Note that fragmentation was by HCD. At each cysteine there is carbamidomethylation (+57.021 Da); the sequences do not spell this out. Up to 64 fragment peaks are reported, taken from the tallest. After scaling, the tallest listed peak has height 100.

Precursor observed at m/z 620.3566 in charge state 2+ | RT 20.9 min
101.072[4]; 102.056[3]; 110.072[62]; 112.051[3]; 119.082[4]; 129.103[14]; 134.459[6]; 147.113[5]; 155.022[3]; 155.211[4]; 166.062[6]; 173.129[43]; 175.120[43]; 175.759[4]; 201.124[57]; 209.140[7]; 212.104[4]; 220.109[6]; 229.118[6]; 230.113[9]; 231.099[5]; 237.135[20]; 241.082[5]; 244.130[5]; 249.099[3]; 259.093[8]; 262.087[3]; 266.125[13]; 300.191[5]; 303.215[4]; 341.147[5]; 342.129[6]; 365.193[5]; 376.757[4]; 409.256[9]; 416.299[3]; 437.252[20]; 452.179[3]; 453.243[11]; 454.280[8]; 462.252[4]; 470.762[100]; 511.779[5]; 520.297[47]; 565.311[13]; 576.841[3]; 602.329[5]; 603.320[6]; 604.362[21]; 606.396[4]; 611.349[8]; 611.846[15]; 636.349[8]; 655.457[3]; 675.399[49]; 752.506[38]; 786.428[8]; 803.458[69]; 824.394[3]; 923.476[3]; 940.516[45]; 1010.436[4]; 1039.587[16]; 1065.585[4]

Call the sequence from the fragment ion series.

In neutral form, the 2+ precursor at m/z 620.3566 has a mass of 1238.699 Da.

y-ion ladder, read starting at the C-terminus, from H2O plus a proton (19.018):
y1 175.120: +156.102 = R
y2 303.215: +128.095 = K
y3 416.299: +113.084 = L/I
y5 604.362: +188.063 = possibly G + M, or S + T
y6 675.399: +71.037 = A
y7 803.458: +128.059 = Q
y8 940.516: +137.058 = H
y9 1039.587: +99.071 = V
Spacing between the final y ion and MH+: 200.12 = possibly L/I + S, or T + V

Starting from a proton (1.007), the b series reads from the N-terminus:
b2 201.124: +200.117 = possibly L/I + S, or T + V
b3 300.191: +99.067 = V
b4 437.252: +137.061 = H
b5 565.311: +128.059 = Q
b6 636.349: +71.038 = A
b? 1065.585: +429.236 = residues left unassigned
Taking water and the last b ion from MH+ leaves 156.11 = R

These steps get as far as [gap 200.117]VHQA[gap 188.063]LKR, leaving the gaps open. Mass does not tell L from I, so L stands for either.

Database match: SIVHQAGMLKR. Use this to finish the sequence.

- SI: calculated 200.116, observed 200.117
- GM: calculated 188.062, observed 188.063
Whole peptide: calculated 1238.692 Da, measured 1238.699.

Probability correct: 99%
Interpreted peaks:
101.072 imm(Q)
110.072 imm(H)
173.129 a2
175.120 y1
201.124 b2
209.140 internal-VH-CO
237.135 internal-VH
266.125 internal-HQ
300.191 b3
303.215 y2
365.193 internal-VHQ
409.256 a4
416.299 y3
437.252 b4
462.252 y8-NH3^2
470.762 y8^2
511.779 y9-NH3^2
520.297 y9^2
565.311 b5
576.841 y10^2
604.362 y5
611.349 prec-H2O^2
611.846 prec-NH3^2
636.349 b6
675.399 y6
786.428 y7-NH3
803.458 y7
940.516 y8
1039.587 y9
1065.585 b10